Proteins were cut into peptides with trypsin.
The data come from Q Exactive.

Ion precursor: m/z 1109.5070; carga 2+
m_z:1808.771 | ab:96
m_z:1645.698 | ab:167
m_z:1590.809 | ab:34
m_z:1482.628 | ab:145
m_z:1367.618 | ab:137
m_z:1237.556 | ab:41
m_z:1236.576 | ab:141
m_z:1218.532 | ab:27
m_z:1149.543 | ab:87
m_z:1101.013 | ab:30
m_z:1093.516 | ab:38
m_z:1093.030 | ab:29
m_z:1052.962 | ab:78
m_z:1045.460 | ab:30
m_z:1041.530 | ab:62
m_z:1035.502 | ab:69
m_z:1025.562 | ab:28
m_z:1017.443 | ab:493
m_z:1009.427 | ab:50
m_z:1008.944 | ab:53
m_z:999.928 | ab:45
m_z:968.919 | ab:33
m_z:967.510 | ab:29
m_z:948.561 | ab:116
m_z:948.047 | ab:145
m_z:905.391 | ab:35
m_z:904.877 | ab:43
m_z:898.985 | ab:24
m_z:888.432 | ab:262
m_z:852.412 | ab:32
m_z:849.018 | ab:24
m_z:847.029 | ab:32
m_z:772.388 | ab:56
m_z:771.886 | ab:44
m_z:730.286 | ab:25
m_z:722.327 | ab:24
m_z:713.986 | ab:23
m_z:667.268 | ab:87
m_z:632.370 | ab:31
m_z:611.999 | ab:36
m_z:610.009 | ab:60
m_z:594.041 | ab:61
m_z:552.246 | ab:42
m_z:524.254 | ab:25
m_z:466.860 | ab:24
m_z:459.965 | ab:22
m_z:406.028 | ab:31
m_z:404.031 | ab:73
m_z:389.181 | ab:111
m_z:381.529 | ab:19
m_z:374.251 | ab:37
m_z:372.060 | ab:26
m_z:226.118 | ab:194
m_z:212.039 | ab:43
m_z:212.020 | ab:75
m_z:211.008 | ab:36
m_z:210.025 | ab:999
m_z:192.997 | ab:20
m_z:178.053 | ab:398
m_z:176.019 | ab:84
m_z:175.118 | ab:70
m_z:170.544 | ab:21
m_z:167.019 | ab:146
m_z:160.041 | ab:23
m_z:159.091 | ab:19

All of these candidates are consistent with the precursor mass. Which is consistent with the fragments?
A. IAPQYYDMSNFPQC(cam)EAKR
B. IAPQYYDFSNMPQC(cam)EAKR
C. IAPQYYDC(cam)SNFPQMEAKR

Choose A, IAPQYYDMSNFPQC(cam)EAKR. The b and y ion matches total 14 for A, 11 for B and 10 for C.

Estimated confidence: firm, 99%
Fragment annotation: y1 = 175.12; y3 = 374.25; y7 = 888.43; y8 = 1035.50; y9 = 1149.54; y10 = 1236.58; y11 = 1367.62; y12 = 1482.63; y13 = 1645.70; y14 = 1808.77; y14(2+) = 904.88; y15(2+) = 968.92; y16(2+) = 1017.44; y17(2+) = 1052.96; int PQY = 389.18; int PQYY = 552.25; int PQYYD = 667.27